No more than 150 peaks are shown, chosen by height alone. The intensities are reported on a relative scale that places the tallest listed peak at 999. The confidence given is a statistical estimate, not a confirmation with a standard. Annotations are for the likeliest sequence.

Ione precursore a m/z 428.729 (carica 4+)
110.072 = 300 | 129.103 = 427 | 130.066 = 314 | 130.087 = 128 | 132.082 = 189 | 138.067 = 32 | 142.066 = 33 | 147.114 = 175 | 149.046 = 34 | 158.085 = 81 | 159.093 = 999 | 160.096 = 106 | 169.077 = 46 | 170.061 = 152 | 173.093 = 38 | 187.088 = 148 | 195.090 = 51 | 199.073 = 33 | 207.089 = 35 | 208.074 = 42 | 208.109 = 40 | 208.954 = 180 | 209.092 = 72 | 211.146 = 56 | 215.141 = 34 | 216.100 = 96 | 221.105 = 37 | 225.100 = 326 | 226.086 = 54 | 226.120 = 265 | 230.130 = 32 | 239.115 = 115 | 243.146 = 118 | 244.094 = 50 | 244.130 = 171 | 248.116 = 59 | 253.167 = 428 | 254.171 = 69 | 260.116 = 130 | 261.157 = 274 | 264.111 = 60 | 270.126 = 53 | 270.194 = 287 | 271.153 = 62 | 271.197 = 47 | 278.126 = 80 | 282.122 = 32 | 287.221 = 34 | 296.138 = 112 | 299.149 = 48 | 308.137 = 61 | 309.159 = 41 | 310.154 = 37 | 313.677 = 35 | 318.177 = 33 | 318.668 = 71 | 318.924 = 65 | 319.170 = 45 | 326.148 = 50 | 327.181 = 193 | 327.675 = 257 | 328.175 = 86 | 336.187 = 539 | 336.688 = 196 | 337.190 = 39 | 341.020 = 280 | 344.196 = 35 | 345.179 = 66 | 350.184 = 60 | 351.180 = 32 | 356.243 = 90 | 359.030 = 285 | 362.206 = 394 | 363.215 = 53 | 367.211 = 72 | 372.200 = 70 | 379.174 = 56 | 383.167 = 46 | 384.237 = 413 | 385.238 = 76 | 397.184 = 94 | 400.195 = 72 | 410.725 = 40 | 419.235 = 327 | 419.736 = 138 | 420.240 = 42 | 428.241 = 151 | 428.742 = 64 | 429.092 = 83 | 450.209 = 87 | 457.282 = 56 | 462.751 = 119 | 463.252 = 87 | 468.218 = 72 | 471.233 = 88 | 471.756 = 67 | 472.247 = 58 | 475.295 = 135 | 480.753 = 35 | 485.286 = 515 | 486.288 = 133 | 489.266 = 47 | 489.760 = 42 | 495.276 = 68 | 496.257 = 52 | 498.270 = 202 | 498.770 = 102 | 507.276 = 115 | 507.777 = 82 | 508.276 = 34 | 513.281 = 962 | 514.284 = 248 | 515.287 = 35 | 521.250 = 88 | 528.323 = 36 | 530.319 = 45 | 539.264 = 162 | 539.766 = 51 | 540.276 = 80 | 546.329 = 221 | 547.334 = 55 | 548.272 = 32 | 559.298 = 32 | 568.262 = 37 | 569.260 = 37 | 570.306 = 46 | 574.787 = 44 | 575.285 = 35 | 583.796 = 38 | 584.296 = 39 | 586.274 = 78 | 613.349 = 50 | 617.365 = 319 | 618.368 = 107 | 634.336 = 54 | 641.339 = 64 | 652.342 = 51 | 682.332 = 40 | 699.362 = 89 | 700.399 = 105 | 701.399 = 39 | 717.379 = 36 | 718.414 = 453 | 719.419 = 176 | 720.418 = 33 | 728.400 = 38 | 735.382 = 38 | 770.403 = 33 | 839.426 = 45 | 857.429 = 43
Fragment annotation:
| m/z | ion |
|---|---|
| 110.07 | imm(H) |
| 129.10 | y1-18 |
| 130.09 | y1-17 |
| 147.11 | y1 |
| 159.09 | imm(W) |
| 160.10 | imm(W) isotope |
| 173.09 | y3-17^2 |
| 207.09 | int SH-18 |
| 215.14 | int LT |
| 216.10 | int TN |
| 221.11 | int HT-18 |
| 225.10 | int SH |
| 239.12 | int HT |
| 243.15 | y2-18 |
| 244.09 | int NE |
| 244.13 | y2-17 |
| 253.17 | b2-17 |
| 254.17 | b2-17 isotope |
| 261.16 | y2 |
| 270.19 | b2 |
| 271.15 | int RN |
| 271.20 | b2 isotope |
| 278.13 | int ASH-18 |
| 296.14 | int ASH |
| 308.14 | int SHT-18 |
| 310.15 | int HTA |
| 326.15 | int SHT |
| 344.20 | y3-18 |
| 345.18 | y3-17 |
| 350.18 | b5^2 |
| 356.24 | a3 |
| 362.21 | y3 |
| 367.21 | b3-17 |
| 384.24 | b3 |
| 385.24 | b3 isotope |
| 397.18 | int ASHT |
| 400.20 | int RNE |
| 419.24 | y8-18^2 |
| 419.74 | y8-18^2 isotope |
| 420.24 | y8-18^2 2nd isotope |
| 457.28 | y4-18 |
| 462.75 | y9-18^2 |
| 463.25 | y9-18^2 isotope |
| 471.76 | y9^2 |
| 475.30 | y4 |
| 485.29 | a4 |
| 486.29 | a4 isotope |
| 495.28 | b4-18 |
| 496.26 | b4-17 |
| 498.27 | y10-18^2 |
| 498.77 | y10-18^2 isotope |
| 507.28 | y10^2 |
| 507.78 | y10^2 isotope |
| 508.28 | y10^2 2nd isotope |
| 513.28 | b4 |
| 514.28 | b4 isotope |
| 515.29 | b4 2nd isotope |
| 539.26 | b9-18^2 |
| 539.77 | b9-18^2 isotope |
| 546.33 | y5 |
| 547.33 | y5 isotope |
| 548.27 | b9^2 |
| 574.79 | b10-18^2 |
| 575.29 | b10-18^2 isotope |
| 583.80 | b10^2 |
| 584.30 | b10^2 isotope |
| 586.27 | int RNEW |
| 617.37 | y6 |
| 618.37 | y6 isotope |
| 682.33 | b5-17 |
| 699.36 | b5 |
| 700.40 | y7-18 |
| 701.40 | y7-18 isotope |
| 717.38 | b13-18^2 |
| 718.41 | y7 |
| 719.42 | y7 isotope |
| 720.42 | y7 2nd isotope |
| 770.40 | b6 |
| 839.43 | b7-18 |
| 857.43 | b7 |
Suggested sequence: LRNEWASHTAALTNK (0.99)
Mods: none | Elemental formula: C74H118N24O23 | Intensity explained: 66% | Backbone bonds with an ion: 13 of 14 | Source protein: Spindle assembly abnormal protein 6 homolog (SASS6, Q6UVJ0) | Precursor neutral mass: 1710.887 Da

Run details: Source organism: Homo sapiens. Digest: trypsin. Fragmentation mode: HCD.